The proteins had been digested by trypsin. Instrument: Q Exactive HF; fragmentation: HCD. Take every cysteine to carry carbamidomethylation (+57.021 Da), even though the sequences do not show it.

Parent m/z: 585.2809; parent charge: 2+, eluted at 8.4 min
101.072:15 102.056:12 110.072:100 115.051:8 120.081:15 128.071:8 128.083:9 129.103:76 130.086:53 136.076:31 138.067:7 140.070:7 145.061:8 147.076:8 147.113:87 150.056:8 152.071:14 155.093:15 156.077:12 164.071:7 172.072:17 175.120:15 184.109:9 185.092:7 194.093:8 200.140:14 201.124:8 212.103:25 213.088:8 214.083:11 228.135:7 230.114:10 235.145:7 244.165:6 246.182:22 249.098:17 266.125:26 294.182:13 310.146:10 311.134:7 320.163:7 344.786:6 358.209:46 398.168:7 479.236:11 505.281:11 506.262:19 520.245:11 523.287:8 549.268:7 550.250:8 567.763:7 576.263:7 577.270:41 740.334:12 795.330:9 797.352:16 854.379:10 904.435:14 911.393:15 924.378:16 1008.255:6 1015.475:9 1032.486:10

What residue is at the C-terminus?
K, lysine.

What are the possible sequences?
HQNVNSDEVK (99%)

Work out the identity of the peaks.
147.113,y1
246.182,y2
904.435,y8
1032.486,y9
266.125,b2
479.236,b4
795.330,b7
398.168,b7(2+)
924.378,b8
129.103,y1-18
130.086,y1-17
1015.475,y9-17
249.098,b2-17
576.263,b5-17
101.072,Q immonium
102.056,E immonium
110.072,H immonium

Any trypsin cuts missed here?
None present.

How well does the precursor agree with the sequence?
The calculated value is m/z 585.2809, and the resulting error is 0.0 ppm.

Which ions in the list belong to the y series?
y1, y2, y8 and y9.

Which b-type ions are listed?
b2, b4, b7 and b8.